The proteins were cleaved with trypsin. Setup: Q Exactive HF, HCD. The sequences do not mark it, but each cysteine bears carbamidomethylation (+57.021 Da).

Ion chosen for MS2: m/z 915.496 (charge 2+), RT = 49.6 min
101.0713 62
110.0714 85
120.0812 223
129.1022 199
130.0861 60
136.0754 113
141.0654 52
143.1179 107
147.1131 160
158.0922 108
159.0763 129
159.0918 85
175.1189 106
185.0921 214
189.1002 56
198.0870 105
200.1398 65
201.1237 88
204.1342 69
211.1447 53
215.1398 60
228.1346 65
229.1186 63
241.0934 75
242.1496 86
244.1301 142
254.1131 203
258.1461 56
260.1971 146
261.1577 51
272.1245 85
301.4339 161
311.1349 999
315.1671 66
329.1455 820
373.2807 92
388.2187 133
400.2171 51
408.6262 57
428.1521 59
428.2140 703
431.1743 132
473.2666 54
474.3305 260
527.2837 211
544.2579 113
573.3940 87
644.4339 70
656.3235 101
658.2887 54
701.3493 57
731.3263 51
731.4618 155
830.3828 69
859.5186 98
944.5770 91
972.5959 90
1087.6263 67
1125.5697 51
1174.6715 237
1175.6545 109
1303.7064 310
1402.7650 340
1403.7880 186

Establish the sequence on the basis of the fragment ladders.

The 2+ precursor at m/z 915.496 corresponds to a neutral mass of 1828.977 Da.

With water plus a proton (19.018) as the starting point, the y ladder from the C-terminus reads:
y1 147.1131: +128.0953 = K
y2 260.1971: +113.0840 = L/I
y3 373.2807: +113.0836 = L/I
y4 474.3305: +101.0498 = T
y5 573.3940: +99.0635 = V
y6 644.4339: +71.0399 = A
y7 731.4618: +87.0279 = S
y8 859.5186: +128.0568 = Q
y9 972.5959: +113.0773 = L/I
y10 1087.6263: +115.0304 = D
y11 1174.6715: +87.0452 = S
y12 1303.7064: +129.0349 = E
y13 1402.7650: +99.0586 = V
The last y ion falls 427.22 short of MH+, which corresponds to unidentified residues

b series from the N-terminal end, starting value H+ (1.007):
b2 185.0921: +184.0848 = possibly P + S
b3 272.1245: +87.0324 = S
b4 329.1455: +57.0210 = G
b5 428.2140: +99.0685 = V
b6 527.2837: +99.0697 = V
b7 656.3235: +129.0398 = E

Together the steps give [gap 184.0848]SGVVESDLQSAVTLLK, with each open stretch written as its mass. L = Leu or Ile.

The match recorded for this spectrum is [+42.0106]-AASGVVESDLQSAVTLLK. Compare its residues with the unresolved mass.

The gap of 184.0848 is [+42.0106]-AA, calculated 184.085.
Its calculated mass is 1828.978 Da, and the precursor gives 1828.977.

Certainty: confident
Annotation: 147.11 (y1), 260.20 (y2), 373.28 (y3), 474.33 (y4), 573.39 (y5), 644.43 (y6), 731.46 (y7), 859.52 (y8), 972.60 (y9), 1087.63 (y10), 1174.67 (y11), 1303.71 (y12), 1402.77 (y13), 185.09 (b2), 272.12 (b3), 329.15 (b4), 428.21 (b5), 527.28 (b6), 656.32 (b7), 129.10 (y1-H2O), 130.09 (y1-NH3), 254.11 (b3-H2O), 311.13 (b4-H2O), 244.13 (a3), 400.22 (a5), 141.07 (AS-H2O internal), 159.08 (AS internal), 201.12 (VT internal), 215.14 (TL internal), 229.12 (VE internal), 242.15 (LQ internal), 258.15 (SAV internal), 315.17 (ASGV internal), 431.17 (VESD internal), 101.07 (immonium Q)